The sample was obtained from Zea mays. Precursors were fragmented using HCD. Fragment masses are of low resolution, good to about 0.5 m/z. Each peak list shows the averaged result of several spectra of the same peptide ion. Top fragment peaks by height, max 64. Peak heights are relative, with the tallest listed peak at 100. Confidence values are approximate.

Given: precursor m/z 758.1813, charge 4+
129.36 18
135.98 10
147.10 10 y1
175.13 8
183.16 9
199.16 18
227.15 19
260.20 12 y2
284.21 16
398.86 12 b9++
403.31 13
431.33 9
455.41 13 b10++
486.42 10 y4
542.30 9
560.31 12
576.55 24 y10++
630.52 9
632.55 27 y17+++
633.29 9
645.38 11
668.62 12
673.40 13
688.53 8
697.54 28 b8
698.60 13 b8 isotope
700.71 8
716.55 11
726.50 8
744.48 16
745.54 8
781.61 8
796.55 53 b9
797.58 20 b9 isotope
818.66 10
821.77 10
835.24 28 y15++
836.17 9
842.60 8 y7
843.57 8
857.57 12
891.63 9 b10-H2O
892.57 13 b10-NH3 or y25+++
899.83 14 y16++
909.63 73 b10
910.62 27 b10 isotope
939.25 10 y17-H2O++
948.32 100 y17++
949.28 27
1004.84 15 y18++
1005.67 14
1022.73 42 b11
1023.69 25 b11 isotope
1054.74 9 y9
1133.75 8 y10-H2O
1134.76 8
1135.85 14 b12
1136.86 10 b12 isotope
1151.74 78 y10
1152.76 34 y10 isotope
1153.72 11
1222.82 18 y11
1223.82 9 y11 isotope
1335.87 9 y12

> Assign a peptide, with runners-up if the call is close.
* KGGLNVGAVLILPEGFELAPPDRISPELK, firm